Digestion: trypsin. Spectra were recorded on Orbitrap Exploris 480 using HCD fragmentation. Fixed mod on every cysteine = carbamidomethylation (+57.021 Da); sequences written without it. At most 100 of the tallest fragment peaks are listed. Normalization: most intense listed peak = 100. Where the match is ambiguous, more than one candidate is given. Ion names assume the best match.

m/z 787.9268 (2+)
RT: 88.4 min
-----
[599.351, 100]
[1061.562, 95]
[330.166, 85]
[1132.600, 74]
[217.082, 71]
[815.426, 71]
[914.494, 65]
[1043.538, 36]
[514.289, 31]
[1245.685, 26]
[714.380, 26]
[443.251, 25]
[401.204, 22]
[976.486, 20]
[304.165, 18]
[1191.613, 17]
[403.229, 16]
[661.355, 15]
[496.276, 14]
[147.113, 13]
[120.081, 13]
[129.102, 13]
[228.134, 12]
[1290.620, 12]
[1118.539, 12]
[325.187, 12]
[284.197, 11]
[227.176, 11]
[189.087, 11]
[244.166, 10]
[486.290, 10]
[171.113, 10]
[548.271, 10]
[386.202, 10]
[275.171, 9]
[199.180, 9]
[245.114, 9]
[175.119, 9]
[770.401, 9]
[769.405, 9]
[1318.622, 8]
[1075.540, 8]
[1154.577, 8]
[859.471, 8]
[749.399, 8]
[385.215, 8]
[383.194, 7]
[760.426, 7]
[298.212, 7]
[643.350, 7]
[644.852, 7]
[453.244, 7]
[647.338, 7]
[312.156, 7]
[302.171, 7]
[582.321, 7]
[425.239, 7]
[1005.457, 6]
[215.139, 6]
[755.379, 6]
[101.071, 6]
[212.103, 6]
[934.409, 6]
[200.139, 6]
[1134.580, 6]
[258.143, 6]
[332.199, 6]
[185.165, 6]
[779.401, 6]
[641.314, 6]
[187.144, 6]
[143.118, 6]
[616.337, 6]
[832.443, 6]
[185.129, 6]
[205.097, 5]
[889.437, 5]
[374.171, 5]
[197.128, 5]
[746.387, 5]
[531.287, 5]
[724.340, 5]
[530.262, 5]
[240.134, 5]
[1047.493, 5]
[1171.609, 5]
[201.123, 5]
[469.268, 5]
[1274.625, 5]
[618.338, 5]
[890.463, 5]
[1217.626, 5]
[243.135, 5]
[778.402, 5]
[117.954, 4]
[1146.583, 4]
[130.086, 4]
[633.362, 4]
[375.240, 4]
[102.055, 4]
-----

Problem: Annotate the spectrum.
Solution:
ion	m/z
y1 +K	147.113
y2 +Q	275.171
y3 +Q	403.229
y5 +PV	599.351
y6 +D	714.380
y7 +T	815.426
y8 +V	914.494
y9 +F	1061.562
y9 2+	531.287
y10 +A	1132.600
y11 +L	1245.685
b2 +SE	217.082
b3 +I	330.166
b4 +L	443.251
b5 +A	514.289
b6 +F	661.355
b7 +V	760.426
y1-H2O	129.102
y1-NH3	130.086
y2-NH3	258.143
y3-NH3	386.202
y5-NH3	582.321
b3-H2O	312.156
b4-H2O	425.239
b5-H2O	496.276
b6-H2O	643.350
a2	189.087
a3	302.171
a5	486.290
a6	633.362
internal-LA	185.129
internal-PV	197.128
internal-IL-CO	199.180
internal-VQ-CO	200.139
internal-VT	201.123
internal-EI-CO	215.139
internal-IL	227.176
internal-VQ	228.134
internal-EI	243.135
internal-ILA	298.212
internal-PVQ	325.187
internal-LAF	332.199
internal-PVQQ	453.244
immonium Q	101.071
immonium E	102.055
immonium F	120.081

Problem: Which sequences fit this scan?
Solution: SEILAFVTDPVQQK [near certain]

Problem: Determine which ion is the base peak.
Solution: m/z 599.351 is labelled y5, which refers to the last 5 residues (PVQQK), charge 1+.